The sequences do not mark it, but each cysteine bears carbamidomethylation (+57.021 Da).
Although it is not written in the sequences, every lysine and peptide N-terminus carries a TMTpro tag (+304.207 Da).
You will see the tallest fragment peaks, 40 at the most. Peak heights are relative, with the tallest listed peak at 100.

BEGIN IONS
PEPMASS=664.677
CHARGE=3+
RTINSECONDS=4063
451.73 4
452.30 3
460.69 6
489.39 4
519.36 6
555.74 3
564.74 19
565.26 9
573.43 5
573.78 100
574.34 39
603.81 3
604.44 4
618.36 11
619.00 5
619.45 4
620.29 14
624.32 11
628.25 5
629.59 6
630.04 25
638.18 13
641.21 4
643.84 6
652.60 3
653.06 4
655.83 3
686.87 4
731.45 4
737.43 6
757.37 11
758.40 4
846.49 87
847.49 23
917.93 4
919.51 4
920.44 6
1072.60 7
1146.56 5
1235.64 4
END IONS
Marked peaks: 451.73 = y7-H2O++, 460.69 = y7++, 489.39 = b2+, 519.36 = y4+, 564.74 = y9-H2O++, 573.78 = y9++, 618.36 = b3+ or b8++, 620.29 = y5+, 686.87 = b9++, 731.45 = b4+, 737.43 = b10++, 757.37 = y6+, 758.40 = y6+ isotope, 846.49 = b5+, 847.49 = b5+ isotope, 920.44 = y7+, 1072.60 = b7+, 1146.56 = y9+, 1235.64 = b8+
Candidates: {"AIELDPEYHTALCR": "confident"}
Formula: C81[13C]7H139N21[15N]2O27S
Bonds covered: 7 of 13
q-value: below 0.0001
Protein match: Uncharacterized protein (KY5_3497c, A0A291QAL7)
Protein's organism: Streptomyces formicae
Neutral mass: 1991.009 Da
Residues whose order the peaks leave open: A1-I2, E3-L4, P6-E7, A11-R14

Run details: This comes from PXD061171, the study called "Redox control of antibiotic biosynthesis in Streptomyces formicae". Sample species: Streptomyces formicae. Experimental condition: material: whole-cell biomass; medium: SFM agar; time: 5 days growth. Enzymatic digestion was performed using trypsin. Tandem mass spectra were obtained on Orbitrap Eclipse by means of CID fragmentation. Fragment m/z values are accurate only to about 0.5.